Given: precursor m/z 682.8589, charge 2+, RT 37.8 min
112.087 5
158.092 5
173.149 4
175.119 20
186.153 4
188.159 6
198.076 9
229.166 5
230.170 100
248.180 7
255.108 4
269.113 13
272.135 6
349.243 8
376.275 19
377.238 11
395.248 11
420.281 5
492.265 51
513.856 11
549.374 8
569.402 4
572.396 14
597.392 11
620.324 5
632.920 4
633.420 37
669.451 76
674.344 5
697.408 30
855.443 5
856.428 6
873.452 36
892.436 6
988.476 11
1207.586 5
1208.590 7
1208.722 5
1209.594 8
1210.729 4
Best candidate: [TMT6plex]-FN[Deamidated]QQSGLANR, firm
Mods: a TMT 6/10/11-plex tag on the N-terminus and deamidation on N2; Precursor mass error: -1.1 ppm; Explained intensity: 47%; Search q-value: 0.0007; Order not fixed by the main ion series: Q4-G6, L7-N9
Fragment annotation: y(1) = 175.12, y(8) = 873.45, y(9) = 988.48, b(1) = 377.24, b(2) = 492.27, b(3) = 620.32, b(6) = 892.44, y(1)-NH3 = 158.09, y(2)-NH3 = 272.14, y(8)-H2O = 855.44, y(8)-NH3 = 856.43, a(1) = 349.24, p-NH3^2 = 674.34, R-NH3 immonium = 112.09, intact tag = 230.17

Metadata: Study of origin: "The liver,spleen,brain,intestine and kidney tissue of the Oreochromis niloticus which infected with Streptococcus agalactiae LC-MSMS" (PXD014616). The specimen is from Oreochromis niloticus niloticus. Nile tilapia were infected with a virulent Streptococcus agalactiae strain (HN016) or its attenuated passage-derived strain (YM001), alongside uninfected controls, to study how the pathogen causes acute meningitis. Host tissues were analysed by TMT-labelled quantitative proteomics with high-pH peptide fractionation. Sample conditions: fraction: 10. Digestion: trypsin. Fragment spectra were generated by HCD and measured on Q Exactive.